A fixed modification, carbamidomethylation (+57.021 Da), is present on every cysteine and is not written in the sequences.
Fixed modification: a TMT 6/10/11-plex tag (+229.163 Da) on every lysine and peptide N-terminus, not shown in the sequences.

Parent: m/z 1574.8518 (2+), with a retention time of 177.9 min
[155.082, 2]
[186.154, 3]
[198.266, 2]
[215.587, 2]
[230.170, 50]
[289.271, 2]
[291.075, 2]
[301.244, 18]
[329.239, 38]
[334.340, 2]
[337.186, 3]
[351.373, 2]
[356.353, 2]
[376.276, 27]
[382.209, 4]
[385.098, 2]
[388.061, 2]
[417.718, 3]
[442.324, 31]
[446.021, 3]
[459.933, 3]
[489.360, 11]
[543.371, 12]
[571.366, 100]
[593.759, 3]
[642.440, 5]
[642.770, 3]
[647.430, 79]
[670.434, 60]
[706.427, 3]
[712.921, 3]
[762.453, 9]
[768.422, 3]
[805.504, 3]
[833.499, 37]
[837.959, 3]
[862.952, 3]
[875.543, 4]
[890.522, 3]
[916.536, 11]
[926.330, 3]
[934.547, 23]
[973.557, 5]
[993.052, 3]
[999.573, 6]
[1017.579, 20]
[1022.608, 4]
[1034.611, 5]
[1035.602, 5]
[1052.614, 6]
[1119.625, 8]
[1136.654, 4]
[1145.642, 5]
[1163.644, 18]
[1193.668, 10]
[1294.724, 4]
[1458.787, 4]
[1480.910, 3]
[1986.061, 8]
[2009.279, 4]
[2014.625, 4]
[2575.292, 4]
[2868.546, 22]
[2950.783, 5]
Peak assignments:
376.276,y1 +K
489.360,y2 +L
647.430,y4 +GT
762.453,y5 +D
875.543,y6 +L
1022.608,y7 +F
1136.654,y8 +N
1193.668,y9 +G
1294.724,y10 +T
1986.061,y16
329.239,b1 +V
442.324,b2 +L
571.366,b3 +E
670.434,b4 +V
833.499,b5 +Y
934.547,b6 +T
1035.602,b7 +T
1163.644,b8 +Q
1119.625,y8-17
916.536,b6-18
1017.579,b7-18
1145.642,b8-18
301.244,a1
543.371,a3
642.440,a4
805.504,a5
155.082,internal PG
382.209,internal QPGV
230.170,cleaved tag
Possible peptides: {"VLEVYTTQPGVQFYTGNFLDGTLK": "confident"}
Modifications: only the fixed ones
Theoretical neutral mass: 3147.6898 Da
Share of listed intensity explained: 82%
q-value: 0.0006
Protein match: Galactose mutarotase (GALM, Q96C23)
Residues: 268-291
Observed mass: 3147.689 Da
Stretches of unproven order: P9-Y14, G21-T22

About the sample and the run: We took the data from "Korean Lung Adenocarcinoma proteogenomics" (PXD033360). The sample material stems from Homo sapiens. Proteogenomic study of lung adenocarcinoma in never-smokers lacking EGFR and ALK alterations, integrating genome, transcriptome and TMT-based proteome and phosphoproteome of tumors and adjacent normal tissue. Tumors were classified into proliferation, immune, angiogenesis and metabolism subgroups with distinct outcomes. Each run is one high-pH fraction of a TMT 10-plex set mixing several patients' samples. Sample conditions: material: lung tissue; clinical group: never-smoker lung adenocarcinoma without EGFR or ALK alteration; extract: tryptic peptides, high-pH reversed-phase fraction, global proteome; fraction: 15. For digestion, trypsin was used. Fragment spectra were generated by HCD and measured on Q Exactive.